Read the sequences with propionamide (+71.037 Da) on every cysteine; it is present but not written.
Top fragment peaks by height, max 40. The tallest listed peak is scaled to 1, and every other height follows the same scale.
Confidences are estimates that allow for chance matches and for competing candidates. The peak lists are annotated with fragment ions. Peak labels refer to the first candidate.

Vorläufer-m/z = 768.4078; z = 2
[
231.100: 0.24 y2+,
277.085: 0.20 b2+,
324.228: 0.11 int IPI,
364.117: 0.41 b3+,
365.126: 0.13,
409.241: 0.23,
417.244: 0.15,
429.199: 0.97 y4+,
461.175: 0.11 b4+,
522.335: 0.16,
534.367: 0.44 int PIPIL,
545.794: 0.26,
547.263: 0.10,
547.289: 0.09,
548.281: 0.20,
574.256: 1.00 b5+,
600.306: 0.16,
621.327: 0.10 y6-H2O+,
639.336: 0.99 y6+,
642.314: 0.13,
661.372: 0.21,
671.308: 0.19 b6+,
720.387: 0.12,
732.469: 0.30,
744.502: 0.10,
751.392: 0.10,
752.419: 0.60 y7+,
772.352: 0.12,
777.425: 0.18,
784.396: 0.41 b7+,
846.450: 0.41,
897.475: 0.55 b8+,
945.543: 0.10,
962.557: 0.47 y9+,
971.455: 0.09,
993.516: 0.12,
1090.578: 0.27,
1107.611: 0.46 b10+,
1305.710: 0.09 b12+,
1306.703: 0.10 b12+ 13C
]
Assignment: M[Oxidation]ESPIPILPLPTPD - 99%
Modified residues: oxidation on M1 | Theoretical neutral mass: 1534.7953 Da | Precursor error: +3.8 ppm | Matched intensity: 67% | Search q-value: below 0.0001 | From protein: Septin-5 (SEPTIN5, Q99719) | Residues: 325-338 | Species: Homo sapiens

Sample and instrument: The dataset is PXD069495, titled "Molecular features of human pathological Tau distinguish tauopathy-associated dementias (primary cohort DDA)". Species of origin: Homo sapiens. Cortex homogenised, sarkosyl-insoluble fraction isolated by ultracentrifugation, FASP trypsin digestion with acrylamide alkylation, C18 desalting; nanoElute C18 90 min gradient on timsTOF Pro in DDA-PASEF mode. Sample details: material: cerebral cortex; clinical group: chronic traumatic encephalopathy; extract: sarkosyl-insoluble fraction. enzyme=trypsin. Source instrument: timsTOF Pro.